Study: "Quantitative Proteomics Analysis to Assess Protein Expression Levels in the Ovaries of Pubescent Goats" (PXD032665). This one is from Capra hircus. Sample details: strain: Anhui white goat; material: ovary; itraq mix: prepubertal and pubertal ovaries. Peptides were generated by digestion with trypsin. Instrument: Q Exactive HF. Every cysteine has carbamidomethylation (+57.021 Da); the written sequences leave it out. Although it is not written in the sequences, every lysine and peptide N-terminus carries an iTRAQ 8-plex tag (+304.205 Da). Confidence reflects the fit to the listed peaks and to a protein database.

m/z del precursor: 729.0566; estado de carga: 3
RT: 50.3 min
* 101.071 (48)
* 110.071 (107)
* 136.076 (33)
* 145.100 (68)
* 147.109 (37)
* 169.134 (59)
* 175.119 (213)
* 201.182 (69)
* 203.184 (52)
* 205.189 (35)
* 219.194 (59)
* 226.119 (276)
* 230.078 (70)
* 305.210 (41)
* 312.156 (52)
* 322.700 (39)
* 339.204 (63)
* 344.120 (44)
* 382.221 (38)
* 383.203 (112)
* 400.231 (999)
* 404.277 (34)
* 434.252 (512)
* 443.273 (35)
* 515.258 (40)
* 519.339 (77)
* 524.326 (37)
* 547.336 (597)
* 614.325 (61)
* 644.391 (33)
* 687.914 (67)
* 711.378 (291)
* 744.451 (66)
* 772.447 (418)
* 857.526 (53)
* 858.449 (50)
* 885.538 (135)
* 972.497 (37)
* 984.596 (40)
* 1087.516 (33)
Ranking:
#1 ELPQLVNDNFPVDPQR, 99%
Chemical formula: C90[13C]7H153N26[15N]O30; Error: -0.1 ppm; Share of listed intensity explained: 85%; Backbone bonds with an ion: 14 of 15
Ions assigned: y1 (175.119), y3 (400.231), y4 (515.258), y5 (614.325), y6 (711.378), y7 (858.449), y8 (972.497), y9 (1087.516), b1 (434.252), b2 (547.336), b3 (644.391), b4 (772.447), b5 (885.538), b6 (984.596), y3-H2O (382.221), y3-NH3 (383.203), a2 (519.339), a4 (744.451), internal PQ (226.119), internal ND (230.078), internal PVD (312.156), internal LPQ (339.204), internal NDN (344.120), Q immonium (101.071), whole tag (305.210)